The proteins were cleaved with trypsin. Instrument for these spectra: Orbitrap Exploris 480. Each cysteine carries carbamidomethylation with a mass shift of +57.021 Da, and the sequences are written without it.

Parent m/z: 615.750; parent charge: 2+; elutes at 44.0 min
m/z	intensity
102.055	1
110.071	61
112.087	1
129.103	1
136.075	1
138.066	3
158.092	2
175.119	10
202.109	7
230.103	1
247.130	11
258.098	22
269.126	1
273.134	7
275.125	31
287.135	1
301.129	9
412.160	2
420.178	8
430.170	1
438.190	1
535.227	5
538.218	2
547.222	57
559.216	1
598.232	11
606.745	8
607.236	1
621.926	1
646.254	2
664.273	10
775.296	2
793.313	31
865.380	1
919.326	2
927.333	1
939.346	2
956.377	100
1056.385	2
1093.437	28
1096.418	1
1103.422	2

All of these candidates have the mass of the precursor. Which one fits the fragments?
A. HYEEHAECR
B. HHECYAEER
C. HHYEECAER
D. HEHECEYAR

C, peptide HHYEECAER. The b and y ion matches total 8 for A, 7 for B, 11 for C and 4 for D.

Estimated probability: 0.99
Identified fragments: 175.119 y1; 535.227 y4; 664.273 y5; 793.313 y6; 956.377 y7; 1093.437 y8; 547.222 y8(2+); 275.125 b2; 438.190 b3; 927.333 b7; 1056.385 b8; 158.092 y1-17; 287.135 y2-17; 646.254 y5-18; 775.296 y6-18; 939.346 y7-17; 538.218 y8-18(2+); 420.178 b3-18; 247.130 a2; 606.745 prec-18(2+); 607.236 prec-17(2+); 273.134 int(HY-28); 301.129 int(HY); 412.160 int(HYE-18); 430.170 int(HYE); 559.216 int(HYEE); 102.055 imm. E; 110.071 imm. H; 112.087 imm. R-17; 136.075 imm. Y